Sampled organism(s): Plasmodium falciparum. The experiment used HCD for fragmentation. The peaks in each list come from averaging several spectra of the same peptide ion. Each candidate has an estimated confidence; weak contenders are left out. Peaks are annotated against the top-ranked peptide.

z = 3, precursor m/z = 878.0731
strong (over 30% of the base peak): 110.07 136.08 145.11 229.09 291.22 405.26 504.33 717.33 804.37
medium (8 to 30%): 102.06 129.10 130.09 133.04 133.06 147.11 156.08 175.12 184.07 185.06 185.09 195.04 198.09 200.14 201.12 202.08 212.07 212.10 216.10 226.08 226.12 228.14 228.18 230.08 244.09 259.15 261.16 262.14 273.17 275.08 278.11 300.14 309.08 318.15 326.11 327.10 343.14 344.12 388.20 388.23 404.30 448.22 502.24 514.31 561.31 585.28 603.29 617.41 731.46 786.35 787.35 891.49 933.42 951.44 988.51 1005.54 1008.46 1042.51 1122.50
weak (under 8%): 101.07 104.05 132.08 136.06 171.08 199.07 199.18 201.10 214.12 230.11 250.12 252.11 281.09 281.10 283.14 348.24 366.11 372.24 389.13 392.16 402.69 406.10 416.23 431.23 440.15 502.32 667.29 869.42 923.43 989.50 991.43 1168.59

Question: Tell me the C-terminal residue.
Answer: Residue: lysine (K).

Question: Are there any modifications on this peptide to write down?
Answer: Yes, the following: an iTRAQ 4-plex tag on the N-terminus, carbamidomethylation on C15 and an iTRAQ 4-plex tag on K20.

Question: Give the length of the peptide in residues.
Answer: A total of 20 residues.

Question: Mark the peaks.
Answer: {"291.22": "y1", "405.26": "y2", "504.33": "y3", "617.41": "y4", "731.46": "y5", "891.49": "y6", "1005.54": "y7", "1168.59": "y8", "273.17": "b1", "388.20": "b2", "502.24": "b3", "603.29": "b4", "717.33": "b5", "804.37": "b6", "951.44": "b7", "1008.46": "b8", "1122.50": "b9", "388.23": "y2-NH3", "988.51": "y7-NH3", "585.28": "b4-H2O", "786.35": "b6-H2O", "787.35": "b6-NH3", "933.42": "b7-H2O", "991.43": "b8-NH3", "923.43": "a7", "184.07": "internal-NS-H2O", "198.09": "internal-NT-H2O", "200.14": "internal-NI-CO", "201.10": "internal-NN-CO", "202.08": "internal-NS", "214.12": "internal-VN", "216.10": "internal-NT", "228.14": "internal-NI", "229.09": "internal-NN", "230.08": "internal-DN", "250.12": "internal-NY-CO", "275.08": "internal-NC(cam)", "278.11": "internal-NY", "343.14": "internal-NNN", "389.13": "internal-NC(cam)N", "392.16": "internal-NNY", "101.07": "immonium Q", "133.04": "immonium C(cam)", "136.08": "immonium Y", "145.11": "cleaved tag"}

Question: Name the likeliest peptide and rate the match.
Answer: (itraq4)-QDNTNSFGNNNNYNC(cam)NIVNK(itraq4) - secure

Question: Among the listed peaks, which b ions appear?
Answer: b1, b2, b3, b4, b5, b6, b7, b8 and b9.